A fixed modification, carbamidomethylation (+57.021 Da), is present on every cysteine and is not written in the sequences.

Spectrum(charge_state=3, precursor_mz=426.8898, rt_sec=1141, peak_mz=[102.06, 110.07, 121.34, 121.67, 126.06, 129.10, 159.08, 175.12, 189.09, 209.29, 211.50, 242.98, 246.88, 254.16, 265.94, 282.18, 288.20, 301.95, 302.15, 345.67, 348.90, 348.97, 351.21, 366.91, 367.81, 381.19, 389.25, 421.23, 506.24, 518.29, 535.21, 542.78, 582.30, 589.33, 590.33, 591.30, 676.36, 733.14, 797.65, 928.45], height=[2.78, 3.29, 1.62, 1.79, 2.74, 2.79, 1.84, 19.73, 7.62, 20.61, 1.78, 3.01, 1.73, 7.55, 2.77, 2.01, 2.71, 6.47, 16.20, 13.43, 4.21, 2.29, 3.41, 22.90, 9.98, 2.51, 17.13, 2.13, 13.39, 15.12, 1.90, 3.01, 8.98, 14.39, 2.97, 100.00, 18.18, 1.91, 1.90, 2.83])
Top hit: PPRHDSAETIR [99%]
Modifications: none
Chemical formula: C53H87N19O18
Error: -0.1 ppm
Bonds covered: 9 of 10
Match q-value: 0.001
Precursor neutral mass: 1277.648 Da
Cleavage: one end was not made by the enzyme
Residues the ladder does not order: H4-D5
Ion assignments:
mz,ion
175.12,y1
288.20,y2
389.25,y3
518.29,y4
589.33,y5
676.36,y6
928.45,y8
542.78,y9²⁺
591.30,y10²⁺
351.21,b3
302.15,b5²⁺
345.67,b6²⁺
381.19,b7²⁺
582.30,y10-H2O²⁺
159.08,int(SA)
254.16,int(PR)
506.24,int(PRHD)
102.06,Imm-E
110.07,Imm-H

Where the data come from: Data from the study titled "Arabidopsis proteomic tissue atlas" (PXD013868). Organism of origin: Arabidopsis thaliana. Sample conditions: strain: Columbia-0; genotype: wild type. The proteins had been digested by trypsin. Spectra were acquired by HCD fragmentation; the instrument was Q Exactive HF.